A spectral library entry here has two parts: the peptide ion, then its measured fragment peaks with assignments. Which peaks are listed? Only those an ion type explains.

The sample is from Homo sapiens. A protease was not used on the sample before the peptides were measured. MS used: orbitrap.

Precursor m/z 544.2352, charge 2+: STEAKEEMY
84.0447	15 = Imm-E-H2O
84.0812	42 = Imm-K-NH3
102.0552	12 = Imm-E
104.0530	56 = Imm-M
136.0759	67 = Imm-Y
161.0919	47 = a2
171.0761	37 = b2-H2O
182.0814	100 = y1
189.0875	40 = b2
300.1193	12 = b3-H2O
311.1703	6 = int(EAK-H2O)
313.1171	7 = y2
318.1282	8 = b3
329.1801	8 = int(EAK)
389.1656	8 = b4
458.2221	18 = int(EAKE)
518.2273	7 = int(KEEM)
646.3011	10 = b6
699.3003	25 = y5
770.3364	24 = y6
775.3480	45 = b7
881.3740	8 = y7-H2O
899.3796	20 = y7
Conf.: 99%